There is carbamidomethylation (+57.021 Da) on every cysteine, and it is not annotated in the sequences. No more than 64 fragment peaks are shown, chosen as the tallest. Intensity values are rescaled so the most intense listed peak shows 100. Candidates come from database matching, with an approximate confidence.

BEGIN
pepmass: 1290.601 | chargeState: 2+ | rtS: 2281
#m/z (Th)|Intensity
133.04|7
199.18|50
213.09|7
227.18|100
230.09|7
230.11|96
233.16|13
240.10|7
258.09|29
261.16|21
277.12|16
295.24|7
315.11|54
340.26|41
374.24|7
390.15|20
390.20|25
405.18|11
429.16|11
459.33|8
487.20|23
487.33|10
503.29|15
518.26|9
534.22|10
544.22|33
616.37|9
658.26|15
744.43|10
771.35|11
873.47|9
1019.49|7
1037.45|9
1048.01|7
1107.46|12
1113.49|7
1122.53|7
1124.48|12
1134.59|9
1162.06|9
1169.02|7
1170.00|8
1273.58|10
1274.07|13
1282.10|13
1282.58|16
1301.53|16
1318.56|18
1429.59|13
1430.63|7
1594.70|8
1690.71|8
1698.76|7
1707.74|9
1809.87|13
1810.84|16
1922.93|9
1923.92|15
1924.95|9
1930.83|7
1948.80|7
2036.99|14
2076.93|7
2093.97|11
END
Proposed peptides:
1) IIIFEQENFQGHSHELNGPCPN	99%
Intensity explained: 78%; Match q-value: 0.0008; Protein match: Beta-crystallin B2 (CRYBB2, P43320); Protein positions: 19-40; Species: Homo sapiens; Measured neutral mass: 2579.187 Da; Peptide ends: one end was not made by the enzyme
What each peak is: 230.11 y2 | 390.15 y3 | 487.20 y4 | 544.22 y5 | 658.26 y6 | 771.35 y7 | 1037.45 y9 | 1124.48 y10 | 1318.56 y12 | 1707.74 y15 | 227.18 b2 | 340.26 b3 | 487.33 b4 | 616.37 b5 | 744.43 b6 | 873.47 b7 | 1134.59 b9 | 1809.87 b15 | 1922.93 b16 | 2036.99 b17 | 213.09 y2-NH3 | 1107.46 y10-NH3 | 1301.53 y12-NH3 | 1429.59 y13-NH3 | 1690.71 y15-NH3 | 1169.02 y20-NH3++ | 199.18 a2 | 459.33 a4 | 1282.10 p-NH3++ | 233.16 int. IF-CO | 261.16 int. IF | 277.12 int. FE | 315.11 int. GPC | 374.24 int. IIF | 390.20 int. IFE | 405.18 int. FEQ | 429.16 int. NGPC | 503.29 int. IIFE | 518.26 int. IFEQ | 534.22 int. FEQE | 133.04 immonium C(cam)

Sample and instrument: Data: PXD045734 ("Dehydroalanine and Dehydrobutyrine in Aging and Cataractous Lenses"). The sample was sourced from Homo sapiens. Sample conditions: material: lens fiber cells; extract: urea-insoluble fraction. The protease used was trypsin. Setup: Q Exactive, HCD.